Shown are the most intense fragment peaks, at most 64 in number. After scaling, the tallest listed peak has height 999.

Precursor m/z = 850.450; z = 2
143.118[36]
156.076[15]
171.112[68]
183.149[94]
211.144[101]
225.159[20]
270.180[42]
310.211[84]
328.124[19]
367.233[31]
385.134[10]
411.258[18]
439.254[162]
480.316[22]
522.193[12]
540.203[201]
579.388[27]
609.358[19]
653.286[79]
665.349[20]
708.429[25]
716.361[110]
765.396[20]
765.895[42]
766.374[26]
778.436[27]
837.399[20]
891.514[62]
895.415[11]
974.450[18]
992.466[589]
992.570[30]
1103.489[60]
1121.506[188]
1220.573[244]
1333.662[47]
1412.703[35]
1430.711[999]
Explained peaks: 156.076 is y1, 328.124 is y3, 540.203 is y5, 653.286 is y6, 766.374 is y7, 895.415 is y8, 992.466 is y9, 1121.506 is y10, 1220.573 is y11, 1333.662 is y12, 1430.711 is y13, 765.396 is y14^2+, 171.112 is b2, 270.180 is b3, 367.233 is b4, 480.316 is b5, 579.388 is b6, 708.429 is b7, 522.193 is y5-18, 974.450 is y9-18, 1103.489 is y10-18, 1412.703 is y13-18, 143.118 is a2, 183.149 is PI-28 internal, 211.144 is PI internal, 310.211 is IVP internal, 385.134 is PDGD internal, 439.254 is PIVE internal, 665.349 is PIVEPE internal
Ranked matches:
  GIVPIVEPEILPDGDH	almost certain, 99%
Mods: none | Theoretical neutral mass: 1698.8829 Da | Bonds covered: 12 of 15 | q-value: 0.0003 | Order not fixed by the main ion series: G1-I2, P12-D13, G14-D15

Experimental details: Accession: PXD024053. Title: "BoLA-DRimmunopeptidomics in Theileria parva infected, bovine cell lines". Organism: Bos taurus. Proteolytic digestion was not part of the sample preparation.